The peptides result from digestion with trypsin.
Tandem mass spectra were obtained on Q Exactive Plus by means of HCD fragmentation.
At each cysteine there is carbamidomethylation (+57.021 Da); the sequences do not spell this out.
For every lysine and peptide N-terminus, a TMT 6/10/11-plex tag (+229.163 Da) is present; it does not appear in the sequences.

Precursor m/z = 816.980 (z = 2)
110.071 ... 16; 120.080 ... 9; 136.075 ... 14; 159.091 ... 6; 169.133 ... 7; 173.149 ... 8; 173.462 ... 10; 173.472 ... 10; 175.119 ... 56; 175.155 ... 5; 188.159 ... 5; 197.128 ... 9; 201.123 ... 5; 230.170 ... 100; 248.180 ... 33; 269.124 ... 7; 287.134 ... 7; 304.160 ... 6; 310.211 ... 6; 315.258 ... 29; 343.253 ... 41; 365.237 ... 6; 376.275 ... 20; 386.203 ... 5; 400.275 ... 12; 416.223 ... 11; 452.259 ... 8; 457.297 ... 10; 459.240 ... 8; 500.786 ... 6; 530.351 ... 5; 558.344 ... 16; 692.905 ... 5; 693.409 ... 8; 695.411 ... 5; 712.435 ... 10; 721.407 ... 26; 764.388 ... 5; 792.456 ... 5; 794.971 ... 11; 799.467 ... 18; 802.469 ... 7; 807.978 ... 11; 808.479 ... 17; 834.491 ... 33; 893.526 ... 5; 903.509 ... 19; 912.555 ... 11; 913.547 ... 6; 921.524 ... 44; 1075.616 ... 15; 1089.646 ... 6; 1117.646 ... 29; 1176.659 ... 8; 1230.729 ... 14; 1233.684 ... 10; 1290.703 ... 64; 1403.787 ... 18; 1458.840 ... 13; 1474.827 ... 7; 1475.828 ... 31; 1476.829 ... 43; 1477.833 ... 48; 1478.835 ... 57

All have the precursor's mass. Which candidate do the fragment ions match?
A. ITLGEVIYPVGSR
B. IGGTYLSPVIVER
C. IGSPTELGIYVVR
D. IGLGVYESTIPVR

It is B, IGGTYLSPVIVER. The number of matched b and y ions is 4 for A, 19 for B, 6 for C and 6 for D.

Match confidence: very strong, 99%
Ions assigned: 136.075 -> Imm-Y; 169.133 -> int(PV-CO); 175.119 -> y1; 197.128 -> int(PV); 201.123 -> int(LS); 230.170 -> whole tag; 287.134 -> y2-NH3; 304.160 -> y2; 310.211 -> int(PVI); 315.258 -> a1; 343.253 -> b1; 386.203 -> y3-NH3; 400.275 -> b2; 457.297 -> b3; 530.351 -> a4; 558.344 -> b4; 693.409 -> a5; 695.411 -> y6-NH3; 712.435 -> y6; 721.407 -> b5; 799.467 -> y7; 807.978 -> precursor-H2O++; 808.479 -> precursor-H2O++ 13C; 834.491 -> b6; 893.526 -> a7; 903.509 -> b7-H2O; 912.555 -> y8; 921.524 -> b7; 1075.616 -> y9; 1089.646 -> a9; 1117.646 -> b9; 1176.659 -> y10; 1230.729 -> b10; 1233.684 -> y11; 1290.703 -> y12; 1458.840 -> b12